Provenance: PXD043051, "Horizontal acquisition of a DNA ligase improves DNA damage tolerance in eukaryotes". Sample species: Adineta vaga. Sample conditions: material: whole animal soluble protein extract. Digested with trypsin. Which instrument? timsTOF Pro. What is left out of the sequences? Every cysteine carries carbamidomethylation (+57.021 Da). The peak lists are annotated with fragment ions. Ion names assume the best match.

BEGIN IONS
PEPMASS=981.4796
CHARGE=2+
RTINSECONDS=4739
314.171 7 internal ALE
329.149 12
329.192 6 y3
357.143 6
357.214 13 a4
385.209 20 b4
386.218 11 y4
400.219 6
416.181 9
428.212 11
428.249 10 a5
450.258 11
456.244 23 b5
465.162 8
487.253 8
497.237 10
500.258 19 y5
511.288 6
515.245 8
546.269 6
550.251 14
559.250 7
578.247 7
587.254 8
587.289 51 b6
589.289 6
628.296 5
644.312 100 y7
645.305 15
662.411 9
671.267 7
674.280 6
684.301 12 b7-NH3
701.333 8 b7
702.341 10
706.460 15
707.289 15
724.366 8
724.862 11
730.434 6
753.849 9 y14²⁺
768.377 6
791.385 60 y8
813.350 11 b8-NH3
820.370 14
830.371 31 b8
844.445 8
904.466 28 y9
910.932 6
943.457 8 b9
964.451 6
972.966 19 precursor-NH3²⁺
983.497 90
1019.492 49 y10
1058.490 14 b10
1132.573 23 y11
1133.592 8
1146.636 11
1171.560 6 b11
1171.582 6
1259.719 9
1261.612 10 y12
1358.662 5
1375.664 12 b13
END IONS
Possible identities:
1) AALEAMNELDLFGSNGGPR | near certain
Elemental formula: C83H132N24O29S
Calculated monoisotopic mass: 1960.9313 Da
Error: +6.8 ppm
Bonds covered: 13 of 18
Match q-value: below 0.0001
Observed mass: 1960.945 Da
Order not shown by the fragments: A1-E4, G17-R19